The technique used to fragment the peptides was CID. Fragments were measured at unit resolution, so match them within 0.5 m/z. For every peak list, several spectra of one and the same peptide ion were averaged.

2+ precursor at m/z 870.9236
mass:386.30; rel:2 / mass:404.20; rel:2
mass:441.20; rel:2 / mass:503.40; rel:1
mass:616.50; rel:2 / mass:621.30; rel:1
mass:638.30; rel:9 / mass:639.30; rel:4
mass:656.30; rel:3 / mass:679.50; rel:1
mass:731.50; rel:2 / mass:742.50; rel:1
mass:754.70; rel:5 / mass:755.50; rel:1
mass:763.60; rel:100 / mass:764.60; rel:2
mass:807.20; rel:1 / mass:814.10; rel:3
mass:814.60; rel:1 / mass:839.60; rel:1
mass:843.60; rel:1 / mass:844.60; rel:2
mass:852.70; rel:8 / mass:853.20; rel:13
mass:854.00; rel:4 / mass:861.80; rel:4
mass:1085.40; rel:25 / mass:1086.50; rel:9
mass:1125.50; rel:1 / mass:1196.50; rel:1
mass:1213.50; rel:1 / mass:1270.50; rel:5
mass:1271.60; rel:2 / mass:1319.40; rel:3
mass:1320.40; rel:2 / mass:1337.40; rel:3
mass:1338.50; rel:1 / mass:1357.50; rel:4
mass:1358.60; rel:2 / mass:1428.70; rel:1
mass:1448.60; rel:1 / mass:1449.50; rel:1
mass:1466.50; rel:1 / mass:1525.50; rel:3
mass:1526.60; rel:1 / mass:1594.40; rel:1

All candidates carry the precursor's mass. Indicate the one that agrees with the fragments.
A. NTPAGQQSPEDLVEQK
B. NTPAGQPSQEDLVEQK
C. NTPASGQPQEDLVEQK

C
Ion types: b and y; matched: 15 for A, 15 for B and 18 for C.

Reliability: near certain, 99%
Peak identities: 404.20 -> y3+, 1085.40 -> y9+, 1270.50 -> y11+, 1357.50 -> y12+, 1525.50 -> y14+, 763.60 -> y14++, 814.10 -> y15++, 656.30 -> b7+, 1337.40 -> b13+, 638.30 -> b7-H2O+, 1319.40 -> b13-H2O+, 853.20 -> a9+, 861.80 -> parent-H2O++, 1086.50 -> y9+ isotope, 1271.60 -> y11+ isotope, 1338.50 -> b13+ isotope, 1358.60 -> y12+ isotope, 1526.60 -> y14+ isotope